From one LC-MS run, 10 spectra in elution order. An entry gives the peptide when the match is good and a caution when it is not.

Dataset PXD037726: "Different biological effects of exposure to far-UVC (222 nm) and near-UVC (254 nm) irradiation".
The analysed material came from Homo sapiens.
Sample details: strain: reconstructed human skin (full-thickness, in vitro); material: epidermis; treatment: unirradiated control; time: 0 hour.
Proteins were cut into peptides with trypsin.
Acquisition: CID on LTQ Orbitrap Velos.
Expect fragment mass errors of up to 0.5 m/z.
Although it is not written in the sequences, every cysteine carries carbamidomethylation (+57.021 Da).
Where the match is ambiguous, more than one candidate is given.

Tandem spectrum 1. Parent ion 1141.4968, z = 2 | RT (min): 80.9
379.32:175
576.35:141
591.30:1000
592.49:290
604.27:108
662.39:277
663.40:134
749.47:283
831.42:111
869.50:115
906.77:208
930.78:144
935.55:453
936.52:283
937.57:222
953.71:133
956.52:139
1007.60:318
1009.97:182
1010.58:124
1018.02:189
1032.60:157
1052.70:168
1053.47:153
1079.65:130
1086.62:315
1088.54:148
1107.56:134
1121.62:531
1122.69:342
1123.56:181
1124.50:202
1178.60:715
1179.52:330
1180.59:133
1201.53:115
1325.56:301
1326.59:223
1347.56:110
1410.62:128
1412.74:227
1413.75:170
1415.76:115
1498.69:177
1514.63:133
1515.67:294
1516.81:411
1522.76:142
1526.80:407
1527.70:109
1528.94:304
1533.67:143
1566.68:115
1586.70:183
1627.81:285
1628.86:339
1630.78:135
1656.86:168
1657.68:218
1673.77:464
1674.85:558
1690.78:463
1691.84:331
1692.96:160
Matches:
1) YVNN(+0.98)YTNSFGGEWSAPDTMK (35%)
2) YVNNYTN(+0.98)SFGGEWSAPDTMK (25%)
3) YVN(+0.98)NYTNSFGGEWSAPDTMK (20%)
Fragment assignments (top candidate): 379.32 (y3), 591.30 (y5), 592.49 (y5 isotope), 662.39 (y6), 663.40 (y6 isotope), 749.47 (y7), 935.55 (y8), 936.52 (y8 isotope), 953.71 (y17++), 1010.58 (y18++), 1086.62 (b9-H2O), 1121.62 (y10), 1122.69 (y10 isotope), 1178.60 (y11), 1179.52 (y11 isotope), 1201.53 (b11-NH3), 1325.56 (y12), 1326.59 (y12 isotope), 1347.56 (b12), 1412.74 (y13), 1413.75 (y13 isotope), 1515.67 (b13-H2O), 1526.80 (y14), 1527.70 (y14 isotope), 1533.67 (b13), 1627.81 (y15), 1628.86 (y15 isotope), 1673.77 (b15-H2O)

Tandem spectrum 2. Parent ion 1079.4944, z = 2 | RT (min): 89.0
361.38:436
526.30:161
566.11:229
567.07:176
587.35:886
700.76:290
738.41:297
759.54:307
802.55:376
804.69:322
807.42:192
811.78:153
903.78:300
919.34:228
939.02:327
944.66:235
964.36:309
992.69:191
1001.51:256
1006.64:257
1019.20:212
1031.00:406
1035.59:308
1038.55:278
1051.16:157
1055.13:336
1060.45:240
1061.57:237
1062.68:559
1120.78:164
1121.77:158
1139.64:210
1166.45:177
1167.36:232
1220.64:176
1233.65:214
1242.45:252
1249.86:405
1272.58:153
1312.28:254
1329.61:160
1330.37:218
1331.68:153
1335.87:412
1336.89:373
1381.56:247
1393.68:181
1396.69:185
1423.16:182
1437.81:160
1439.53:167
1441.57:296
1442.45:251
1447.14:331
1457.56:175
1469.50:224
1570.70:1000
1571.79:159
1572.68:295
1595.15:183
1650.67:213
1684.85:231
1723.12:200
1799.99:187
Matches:
1) CEM(+15.99)EQQSQEYQ(+0.98)ILLDVK (75%)
2) CEM(+15.99)EQQSQ(+0.98)EYQILLDVK (15%)
Fragment assignments (top candidate): 361.38 (y3), 587.35 (y5), 700.76 (y6), 992.69 (y8), 1121.77 (y9), 1166.45 (b9), 1249.86 (y10), 1329.61 (b10), 1336.89 (y11), 1441.57 (b11-NH3), 1442.45 (b11-NH3 isotope), 1571.79 (b12), 1684.85 (b13)

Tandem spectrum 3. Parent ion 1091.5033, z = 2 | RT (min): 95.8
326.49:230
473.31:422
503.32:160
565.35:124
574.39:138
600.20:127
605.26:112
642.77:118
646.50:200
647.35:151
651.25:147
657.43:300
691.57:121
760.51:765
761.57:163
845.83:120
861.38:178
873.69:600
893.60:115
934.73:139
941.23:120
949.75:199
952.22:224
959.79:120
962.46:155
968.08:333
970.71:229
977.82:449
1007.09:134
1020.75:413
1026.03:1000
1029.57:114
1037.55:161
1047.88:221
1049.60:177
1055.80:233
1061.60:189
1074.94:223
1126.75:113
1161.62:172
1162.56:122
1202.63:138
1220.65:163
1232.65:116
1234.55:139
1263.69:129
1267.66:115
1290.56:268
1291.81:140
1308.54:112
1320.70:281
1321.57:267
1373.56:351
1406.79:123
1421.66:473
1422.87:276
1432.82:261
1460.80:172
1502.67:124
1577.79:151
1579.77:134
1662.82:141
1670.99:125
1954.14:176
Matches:
1) MPPYDEQTQAFIDAAQEAR isolated at M+1 (80%)
2) MPPYDEQTQ(+0.98)AFIDAAQEAR (5%)
Fragment assignments (top candidate): 326.49 (b3), 503.32 (y4), 574.39 (y5), 760.51 (y7), 761.57 (y7 isotope), 861.38 (b7), 873.69 (y8), 962.46 (b8), 968.08 (y17-H2O++), 1020.75 (y9), 1161.62 (b10), 1162.56 (b10 isotope), 1202.63 (y11-NH3), 1290.56 (b11-H2O), 1308.54 (b11), 1320.70 (y12), 1321.57 (y12 isotope), 1421.66 (b12), 1577.79 (y14)

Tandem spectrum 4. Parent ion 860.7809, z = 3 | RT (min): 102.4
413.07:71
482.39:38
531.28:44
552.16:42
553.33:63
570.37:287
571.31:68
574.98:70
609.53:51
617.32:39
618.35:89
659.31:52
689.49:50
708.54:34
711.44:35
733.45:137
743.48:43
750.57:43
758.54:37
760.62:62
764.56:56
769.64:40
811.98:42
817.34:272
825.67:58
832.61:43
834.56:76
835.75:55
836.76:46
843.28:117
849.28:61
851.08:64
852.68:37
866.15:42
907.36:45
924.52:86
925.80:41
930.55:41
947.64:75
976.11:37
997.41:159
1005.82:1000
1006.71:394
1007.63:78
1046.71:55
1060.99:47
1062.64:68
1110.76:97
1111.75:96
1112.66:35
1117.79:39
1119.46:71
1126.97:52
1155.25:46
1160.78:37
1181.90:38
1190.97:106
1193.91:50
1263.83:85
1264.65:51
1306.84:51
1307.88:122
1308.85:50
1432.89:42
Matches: no peptide assigned

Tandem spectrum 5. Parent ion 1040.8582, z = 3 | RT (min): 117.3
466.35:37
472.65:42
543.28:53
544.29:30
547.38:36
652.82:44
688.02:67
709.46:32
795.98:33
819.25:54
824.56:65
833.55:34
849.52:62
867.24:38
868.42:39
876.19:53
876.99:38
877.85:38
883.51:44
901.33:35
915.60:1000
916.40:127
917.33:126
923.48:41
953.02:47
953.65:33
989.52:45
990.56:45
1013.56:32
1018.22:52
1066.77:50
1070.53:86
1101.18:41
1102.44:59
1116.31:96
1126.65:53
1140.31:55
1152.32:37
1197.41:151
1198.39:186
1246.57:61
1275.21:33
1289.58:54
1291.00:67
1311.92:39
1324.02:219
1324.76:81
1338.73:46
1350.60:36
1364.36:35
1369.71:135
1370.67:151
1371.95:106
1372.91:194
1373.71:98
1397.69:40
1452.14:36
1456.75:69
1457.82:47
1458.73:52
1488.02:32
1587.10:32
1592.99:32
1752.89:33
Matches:
1) YTLPPGVDPTQVSSSLSPEGTLTVEAPMPK with a sodium ion in place of a proton (+21.982 Da) (unlocalised) (40%)
Fragment assignments: 543.28 (y5), 915.60 (y18++), 989.52 (b19++), 1018.22 (b20++), 1116.31 (b22-H2O++), 1126.65 (y11-NH3), 1197.41 (y23++), 1246.57 (y24++), 1275.21 (y25++), 1324.02 (y26++), 1369.71 (y13), 1371.95 (y27++), 1456.75 (y14), 1457.82 (y14 isotope)

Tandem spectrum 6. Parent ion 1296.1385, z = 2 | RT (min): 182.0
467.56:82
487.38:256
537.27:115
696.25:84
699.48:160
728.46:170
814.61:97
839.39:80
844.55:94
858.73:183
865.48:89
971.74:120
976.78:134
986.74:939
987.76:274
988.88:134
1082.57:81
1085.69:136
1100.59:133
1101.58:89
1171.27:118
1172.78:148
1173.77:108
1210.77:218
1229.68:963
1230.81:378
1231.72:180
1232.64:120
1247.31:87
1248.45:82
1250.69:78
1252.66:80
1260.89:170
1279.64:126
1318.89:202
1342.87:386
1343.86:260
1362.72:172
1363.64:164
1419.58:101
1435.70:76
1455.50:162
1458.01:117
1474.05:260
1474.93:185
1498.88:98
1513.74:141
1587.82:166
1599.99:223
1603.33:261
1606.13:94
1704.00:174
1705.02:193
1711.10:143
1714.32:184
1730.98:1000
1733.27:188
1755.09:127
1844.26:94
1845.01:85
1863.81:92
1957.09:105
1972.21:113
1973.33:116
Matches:
1) CM(+15.99)QLAQIQEMIGSVEEQLAQLR (99%)
Fragment assignments: 487.38 (y4), 728.46 (y6), 844.55 (b7-NH3), 986.74 (y8 or y17++), 1085.69 (y9), 1100.59 (b9-H2O), 1172.78 (y10), 1173.77 (y10 isotope), 1229.68 (y11), 1230.81 (y11 isotope), 1342.87 (y12), 1343.86 (y12 isotope), 1362.72 (b11), 1363.64 (b11 isotope), 1419.58 (b12), 1474.05 (y13), 1474.93 (y13 isotope), 1587.82 (b14-H2O), 1730.98 (y15), 1844.26 (y16), 1863.81 (b16), 1972.21 (y17), 1973.33 (y17 isotope)

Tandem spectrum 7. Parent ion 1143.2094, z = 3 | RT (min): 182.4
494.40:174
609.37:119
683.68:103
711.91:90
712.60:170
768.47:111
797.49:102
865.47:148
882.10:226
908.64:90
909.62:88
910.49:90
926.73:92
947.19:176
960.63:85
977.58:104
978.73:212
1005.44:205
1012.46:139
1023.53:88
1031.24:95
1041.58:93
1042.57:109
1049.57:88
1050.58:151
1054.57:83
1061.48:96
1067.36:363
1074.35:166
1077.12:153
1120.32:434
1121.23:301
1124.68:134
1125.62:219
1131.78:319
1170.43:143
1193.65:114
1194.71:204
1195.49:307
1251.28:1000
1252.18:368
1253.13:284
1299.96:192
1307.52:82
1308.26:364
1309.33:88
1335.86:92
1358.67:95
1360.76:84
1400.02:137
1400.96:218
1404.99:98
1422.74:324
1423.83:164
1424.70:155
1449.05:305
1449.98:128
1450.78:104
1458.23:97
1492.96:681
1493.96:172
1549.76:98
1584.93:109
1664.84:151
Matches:
1) LDTNSDGQ(-17.03)LDFSEFLNLIGGLAM(+15.99)ACHDSFLK (60%)
Fragment assignments: 494.40 (y4), 609.37 (y5), 711.91 (y13++), 768.47 (y14++), 882.10 (y16++), 910.49 (b9-NH3), 947.19 (b17++), 977.58 (y8), 1012.46 (y18++), 1042.57 (b10), 1067.36 (y29+++), 1120.32 (y20++), 1124.68 (y9), 1193.65 (y21++), 1195.49 (y10), 1251.28 (y22++), 1307.52 (y23++), 1422.74 (y13), 1423.83 (y13 isotope), 1449.05 (y26++), 1492.96 (y27++), 1549.76 (y28++), 1584.93 (b29++)

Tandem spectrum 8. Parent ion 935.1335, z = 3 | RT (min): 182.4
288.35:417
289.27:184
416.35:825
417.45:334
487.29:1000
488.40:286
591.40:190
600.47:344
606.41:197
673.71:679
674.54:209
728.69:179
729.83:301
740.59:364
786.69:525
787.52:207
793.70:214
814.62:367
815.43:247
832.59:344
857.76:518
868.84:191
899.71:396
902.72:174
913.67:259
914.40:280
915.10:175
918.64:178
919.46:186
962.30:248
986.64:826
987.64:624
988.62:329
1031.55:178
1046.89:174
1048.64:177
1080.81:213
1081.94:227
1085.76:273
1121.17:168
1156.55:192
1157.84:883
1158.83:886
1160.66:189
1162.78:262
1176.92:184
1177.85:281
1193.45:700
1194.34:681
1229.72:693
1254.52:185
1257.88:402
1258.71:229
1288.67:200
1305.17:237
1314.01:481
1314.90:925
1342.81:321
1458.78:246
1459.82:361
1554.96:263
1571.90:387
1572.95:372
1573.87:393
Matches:
1) VKDQEEELDEQAGTIQMLEQAKLR isolated at M+2 (40%)
2) VKDQEEELDEQ(+0.98)AGTIQMLEQAKLR isolated at M+1 (10%)
3) VKDQ(+0.98)EEELDEQAGTIQMLEQAKLR isolated at M+1 (10%)
Fragment assignments (top candidate): 288.35 (y2), 416.35 (y3), 487.29 (y4 or y13+++), 600.47 (b5), 857.76 (y7), 1193.45 (b21++), 1229.72 (y10), 1257.88 (b22++), 1458.78 (y13)

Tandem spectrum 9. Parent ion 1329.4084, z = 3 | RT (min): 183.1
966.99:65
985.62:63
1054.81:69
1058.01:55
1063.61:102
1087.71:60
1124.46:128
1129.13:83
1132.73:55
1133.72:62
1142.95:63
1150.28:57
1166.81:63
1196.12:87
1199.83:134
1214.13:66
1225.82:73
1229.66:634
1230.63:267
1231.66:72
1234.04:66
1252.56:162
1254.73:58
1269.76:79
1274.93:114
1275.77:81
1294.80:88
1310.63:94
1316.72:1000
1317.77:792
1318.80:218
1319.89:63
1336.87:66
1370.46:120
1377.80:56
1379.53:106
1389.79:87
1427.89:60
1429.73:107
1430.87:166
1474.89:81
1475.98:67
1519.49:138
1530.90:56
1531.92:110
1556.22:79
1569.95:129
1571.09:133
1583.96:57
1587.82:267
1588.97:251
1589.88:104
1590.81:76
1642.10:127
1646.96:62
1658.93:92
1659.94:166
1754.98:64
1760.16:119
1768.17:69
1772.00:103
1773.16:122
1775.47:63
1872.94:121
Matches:
1) VTVHQLLEAGIIDQQLLDQVLAGTISPEALLLM(+15.99)DGVR isolated at M+1 (65%)
2) VTVHQLLEAGIIDQQ(+0.98)LLDQVLAGTISPEALLLM(+15.99)DGVR (10%)
3) VTVHQLLEAGIIDQ(+0.98)QLLDQVLAGTISPEALLLM(+15.99)DGVR (5%)
Fragment assignments (top candidate): 1132.73 (y10), 1133.72 (a11), 1199.83 (b22++), 1229.66 (y11), 1230.63 (y11 isotope), 1269.76 (b24-H2O++), 1316.72 (y12), 1317.77 (y12 isotope), 1389.79 (b13), 1429.73 (y13), 1530.90 (y14), 1583.96 (b30++), 1587.82 (y15), 1588.97 (y15 isotope), 1658.93 (y16), 1754.98 (y17-NH3), 1772.00 (y17), 1773.16 (y17 isotope)

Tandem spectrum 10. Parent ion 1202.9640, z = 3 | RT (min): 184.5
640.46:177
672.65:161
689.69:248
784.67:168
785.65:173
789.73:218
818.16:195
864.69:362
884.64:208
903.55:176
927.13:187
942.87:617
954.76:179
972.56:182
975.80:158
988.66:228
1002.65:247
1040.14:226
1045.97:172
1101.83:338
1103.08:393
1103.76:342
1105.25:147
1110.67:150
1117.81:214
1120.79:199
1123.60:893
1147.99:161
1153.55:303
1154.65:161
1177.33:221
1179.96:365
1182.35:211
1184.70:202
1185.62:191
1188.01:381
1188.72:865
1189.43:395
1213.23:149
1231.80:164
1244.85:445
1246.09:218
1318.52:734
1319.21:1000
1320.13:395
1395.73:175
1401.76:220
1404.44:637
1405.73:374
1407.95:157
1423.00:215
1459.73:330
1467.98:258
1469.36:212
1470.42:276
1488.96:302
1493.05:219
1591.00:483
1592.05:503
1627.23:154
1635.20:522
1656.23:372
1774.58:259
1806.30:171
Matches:
1) ALLENMEGLFLAVDEIVDGGVILESDPQQ(+0.98)VVHR (40%)
2) ALLENMEGLFLAVDEIVDGGVILESDPQ(+0.98)QVVHR (40%)
Fragment assignments (top candidate): 789.73 (y14++), 818.16 (y15++), 864.69 (y7), 972.56 (y18-H2O++), 1045.97 (y19++), 1103.76 (y20++), 1153.55 (y21++), 1188.72 (y22++), 1231.80 (b11), 1244.85 (y23++), 1318.52 (y24++), 1401.76 (b13), 1591.00 (y29++)